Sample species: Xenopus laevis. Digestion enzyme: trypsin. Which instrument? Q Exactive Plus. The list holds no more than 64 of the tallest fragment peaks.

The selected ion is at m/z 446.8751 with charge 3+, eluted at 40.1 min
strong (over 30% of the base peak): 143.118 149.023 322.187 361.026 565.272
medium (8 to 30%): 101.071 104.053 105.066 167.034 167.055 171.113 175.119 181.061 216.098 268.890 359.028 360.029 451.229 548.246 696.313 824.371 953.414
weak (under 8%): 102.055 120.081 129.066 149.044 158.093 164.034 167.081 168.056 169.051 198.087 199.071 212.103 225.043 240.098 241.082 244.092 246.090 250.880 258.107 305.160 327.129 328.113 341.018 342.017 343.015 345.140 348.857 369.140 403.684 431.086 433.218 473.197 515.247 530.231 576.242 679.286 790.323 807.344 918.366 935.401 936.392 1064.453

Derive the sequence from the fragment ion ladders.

Converting the precursor at m/z 446.8751 (3+) to neutral mass gives 1337.603 Da.

From the C-terminus, the y series, with water plus one proton (19.018) as its origin:
y1 175.119: +156.101 = R
y2 322.187: +147.068 = F
y3 451.229: +129.042 = E
y4 565.272: +114.043 = N
y5 696.313: +131.041 = M
y6 824.371: +128.058 = Q
y7 953.414: +129.043 = E
Whole peptide (MH+) minus the last y ion: 385.20 = residues not identified by this step

b series, N-terminal residue first, counted from a proton (1.007):
b2 171.113: +170.106 = a gap that fits A + V, or G + L/I (order open)
b ion 515.247: +344.134 = residues not identified by this step

Joining the ladders at b 171.113 and y 953.414: 215.09 = a gap that fits N + T, or Q + S (order open)

The steps fix {170.106}{215.09}EQMNEFR, where a mass stands for residues that they leave open.

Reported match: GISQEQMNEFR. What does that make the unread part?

GI accounts for the 170.106 gap (calc. 170.106).
SQ accounts for the 215.09 gap (calc. 215.091).
Total: 1337.603 Da calculated, 1337.603 Da from the precursor.

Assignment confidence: firm
Peak identities: 143.118 a2, 565.272 y4, 322.187 y2, 216.098 SQ internal, 104.053 imm M, 696.313 y5, 175.119 y1, 171.113 b2, 451.229 y3, 953.414 y7, 548.246 y4-NH3, 101.071 imm Q, 824.371 y6, 120.081 imm F, 345.140 SQE internal, 240.098 QE-H2O internal, 102.055 imm E, 807.344 y6-NH3, 258.107 QE internal, 305.160 y2-NH3, 679.286 y5-NH3, 433.218 y3-H2O, 576.242 y9-NH3(2+), 158.093 y1-NH3, 936.392 y7-NH3, 244.092 NE internal, 515.247 b5, 198.087 SQ-H2O internal, 246.090 MN internal, 403.684 y6-H2O(2+), 935.401 y7-H2O, 1064.453 y8-NH3, 473.197 SQEQ internal, 327.129 SQE-H2O internal